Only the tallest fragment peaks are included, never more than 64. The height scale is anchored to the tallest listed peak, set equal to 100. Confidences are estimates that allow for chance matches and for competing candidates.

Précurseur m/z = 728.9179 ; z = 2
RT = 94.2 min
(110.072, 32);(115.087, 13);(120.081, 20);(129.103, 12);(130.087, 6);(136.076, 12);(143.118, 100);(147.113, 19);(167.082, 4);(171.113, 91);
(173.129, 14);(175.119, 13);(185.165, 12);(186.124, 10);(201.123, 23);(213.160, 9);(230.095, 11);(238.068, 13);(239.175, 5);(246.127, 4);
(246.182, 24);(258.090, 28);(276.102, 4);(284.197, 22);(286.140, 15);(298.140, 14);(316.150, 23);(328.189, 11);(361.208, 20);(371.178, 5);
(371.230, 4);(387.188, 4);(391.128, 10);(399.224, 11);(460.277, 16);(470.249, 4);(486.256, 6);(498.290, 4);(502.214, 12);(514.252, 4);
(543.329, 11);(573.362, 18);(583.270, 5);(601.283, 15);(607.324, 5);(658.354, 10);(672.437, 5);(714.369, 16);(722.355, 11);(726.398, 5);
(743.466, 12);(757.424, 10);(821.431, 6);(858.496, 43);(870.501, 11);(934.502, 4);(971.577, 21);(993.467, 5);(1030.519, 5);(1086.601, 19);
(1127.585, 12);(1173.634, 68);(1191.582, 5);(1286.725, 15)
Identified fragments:
147.113	y(1) +K
246.182	y(2) +V
361.208	y(3) +D
460.277	y(4) +V
573.362	y(5) +L
743.466	y(7) +AV
858.496	y(8) +D
971.577	y(9) +I
1086.601	y(10) +D
1173.634	y(11) +S
1286.725	y(12) +I
171.113	b(2) +AV
284.197	b(3) +I
371.230	b(4) +S
486.256	b(5) +D
714.369	b(7) +ID
129.103	y(1)-H2O
130.087	y(1)-NH3
143.118	a(2)
173.129	internal IS-CO
185.165	internal VI-CO
201.123	internal IS
213.160	internal VI
286.140	internal DAV
298.140	internal ISD-H2O
316.150	internal ISD
328.189	internal LVD
399.224	internal IDAV
Interpretation: AVISDIDAVLVDVK (99%)
Modified residues: none
Calculated mass: 1455.8185 Da
Mass error: +1.9 ppm
Explained intensity: 66%
Bonds covered: 11 of 13
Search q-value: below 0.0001
Likely co-fragmented peptide: VVM(ox)QDFTGVPC(cam)IVDLATM(ox)R (3+), giving y(1) 175.119, y(5) 607.324, y(6) 722.355, y(8) 934.502, b(9) 993.467, y(10) 1191.582

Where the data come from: Sampled organism(s): Microbacterium sp. Sample details: strain: HG3. Proteins were subjected to digestion with trypsin. The instrument in this experiment was Q Exactive HF.